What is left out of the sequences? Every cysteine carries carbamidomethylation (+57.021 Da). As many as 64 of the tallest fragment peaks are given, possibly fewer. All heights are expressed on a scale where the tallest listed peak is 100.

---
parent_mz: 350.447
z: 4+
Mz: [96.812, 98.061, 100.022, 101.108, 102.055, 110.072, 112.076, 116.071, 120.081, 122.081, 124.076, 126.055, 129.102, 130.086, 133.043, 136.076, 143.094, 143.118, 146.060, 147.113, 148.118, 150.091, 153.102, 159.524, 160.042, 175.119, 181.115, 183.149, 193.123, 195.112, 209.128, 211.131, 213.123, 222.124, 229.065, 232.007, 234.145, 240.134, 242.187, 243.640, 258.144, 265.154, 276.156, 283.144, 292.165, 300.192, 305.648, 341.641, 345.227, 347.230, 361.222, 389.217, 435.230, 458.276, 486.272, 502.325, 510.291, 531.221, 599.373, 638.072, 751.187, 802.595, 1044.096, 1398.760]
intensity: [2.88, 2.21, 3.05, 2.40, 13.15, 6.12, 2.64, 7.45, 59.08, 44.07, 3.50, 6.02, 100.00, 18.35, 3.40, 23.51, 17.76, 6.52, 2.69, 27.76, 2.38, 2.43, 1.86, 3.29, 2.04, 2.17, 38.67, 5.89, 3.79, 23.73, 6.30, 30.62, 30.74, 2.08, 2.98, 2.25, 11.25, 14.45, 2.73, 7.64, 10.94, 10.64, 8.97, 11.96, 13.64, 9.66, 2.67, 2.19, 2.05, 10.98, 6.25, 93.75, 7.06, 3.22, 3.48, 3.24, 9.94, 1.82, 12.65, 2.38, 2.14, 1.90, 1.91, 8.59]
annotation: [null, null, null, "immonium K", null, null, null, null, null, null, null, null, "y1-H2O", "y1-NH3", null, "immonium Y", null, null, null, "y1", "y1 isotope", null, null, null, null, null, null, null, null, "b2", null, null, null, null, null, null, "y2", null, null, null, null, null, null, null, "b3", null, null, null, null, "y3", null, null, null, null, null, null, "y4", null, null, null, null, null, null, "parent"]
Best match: PPPTSPKSPYLSK - 75%

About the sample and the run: Derived from Homo sapiens. The digestion used trypsin. The instrument used was Q Exactive. Where isotope peaks gave a fragment's charge, it was converted to its singly charged m/z.